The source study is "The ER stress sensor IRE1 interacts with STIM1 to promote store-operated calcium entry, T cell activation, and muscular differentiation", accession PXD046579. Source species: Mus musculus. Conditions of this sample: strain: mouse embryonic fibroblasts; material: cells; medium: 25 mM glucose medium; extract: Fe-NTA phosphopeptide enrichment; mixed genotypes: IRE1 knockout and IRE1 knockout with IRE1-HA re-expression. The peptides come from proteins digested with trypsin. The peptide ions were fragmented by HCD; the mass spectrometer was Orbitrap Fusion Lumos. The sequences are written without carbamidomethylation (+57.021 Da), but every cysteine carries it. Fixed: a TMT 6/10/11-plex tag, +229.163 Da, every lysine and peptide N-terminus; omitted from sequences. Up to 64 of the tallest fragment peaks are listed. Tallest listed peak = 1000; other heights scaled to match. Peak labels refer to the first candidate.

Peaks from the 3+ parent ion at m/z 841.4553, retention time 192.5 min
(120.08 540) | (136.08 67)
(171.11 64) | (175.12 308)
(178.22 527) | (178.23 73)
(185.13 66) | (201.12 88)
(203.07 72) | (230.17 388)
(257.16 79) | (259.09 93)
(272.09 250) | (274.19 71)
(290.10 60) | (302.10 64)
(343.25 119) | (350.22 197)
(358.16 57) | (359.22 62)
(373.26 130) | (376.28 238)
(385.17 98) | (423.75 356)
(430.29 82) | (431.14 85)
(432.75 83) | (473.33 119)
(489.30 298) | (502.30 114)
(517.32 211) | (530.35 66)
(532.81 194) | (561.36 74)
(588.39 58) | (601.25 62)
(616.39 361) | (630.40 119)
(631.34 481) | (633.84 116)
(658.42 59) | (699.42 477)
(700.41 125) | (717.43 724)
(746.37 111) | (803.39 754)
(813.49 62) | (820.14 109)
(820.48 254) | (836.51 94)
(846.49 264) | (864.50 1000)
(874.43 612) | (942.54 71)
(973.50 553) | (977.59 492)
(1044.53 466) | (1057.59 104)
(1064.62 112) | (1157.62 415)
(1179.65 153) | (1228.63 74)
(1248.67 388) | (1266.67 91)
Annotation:
120.08,imm F
171.11,internal-AV
175.12,y1+
185.13,internal-LA
201.12,internal-VT
203.07,internal-SD
230.17,whole tag
257.16,y2-NH3+
259.09,internal-EE
272.09,internal-SDS-H2O
274.19,y2+
290.10,internal-SDS
302.10,internal-GDE
343.25,b1+
358.16,internal-EEV
373.26,y3+
430.29,b2+
431.14,internal-GDEE
502.30,y4+
517.32,b3+
588.39,a4+
616.39,b4+
631.34,y5+
699.42,b5-H2O+
717.43,b5+
746.37,y6+
803.39,y7+
836.51,a6+
846.49,b6-H2O+
864.50,b6+
874.43,y8+
973.50,y9+
977.59,b7+
1044.53,y10+
1064.62,b8+
1157.62,y11+
1179.65,b9+
1248.67,b10-H2O+
1266.67,b10+
Top candidate: ISSVTFLSDSVLAVAGDEEVVR 99%
Molecular formula: C108[13C]4H185N26[15N]O38 | Explained intensity: 75% | Cleavages seen: 21 of 21 | Protein's organism: Mus musculus | Order not fixed by the main ion series: none